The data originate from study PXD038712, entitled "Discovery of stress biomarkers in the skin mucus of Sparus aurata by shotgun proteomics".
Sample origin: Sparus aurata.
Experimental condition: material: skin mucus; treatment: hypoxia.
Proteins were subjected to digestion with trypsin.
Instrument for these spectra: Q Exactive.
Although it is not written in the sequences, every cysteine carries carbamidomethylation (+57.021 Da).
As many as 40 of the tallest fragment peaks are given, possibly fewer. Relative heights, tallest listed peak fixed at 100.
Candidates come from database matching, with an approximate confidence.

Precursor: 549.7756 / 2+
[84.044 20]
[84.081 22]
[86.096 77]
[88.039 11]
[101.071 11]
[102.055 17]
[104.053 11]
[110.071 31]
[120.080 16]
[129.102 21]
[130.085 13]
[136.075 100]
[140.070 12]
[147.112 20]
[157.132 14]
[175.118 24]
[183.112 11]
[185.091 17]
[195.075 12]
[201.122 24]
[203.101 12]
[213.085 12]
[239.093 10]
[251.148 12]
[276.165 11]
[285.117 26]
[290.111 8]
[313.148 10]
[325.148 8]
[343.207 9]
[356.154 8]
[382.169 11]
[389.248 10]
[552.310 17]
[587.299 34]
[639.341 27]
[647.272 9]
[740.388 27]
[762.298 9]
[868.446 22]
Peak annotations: immonium E-H2O = 84.044; immonium L/I = 86.096; a1 = 102.055; immonium Y = 136.075; y1 = 175.118; a2 = 203.101; b2-H2O = 213.085; y2 = 276.165; y3 = 389.248; y4 = 552.310; y5 = 639.341; y6 = 740.388; y8 = 868.446
Hits:
- ETGATSYLTR | 0.99
Chemical formula: C46H75N13O18; Theoretical neutral mass: 1097.5353 Da; Precursor error: +1.2 ppm; Backbone bonds with an ion: 7 of 9; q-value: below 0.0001; Precursor neutral mass: 1097.537 Da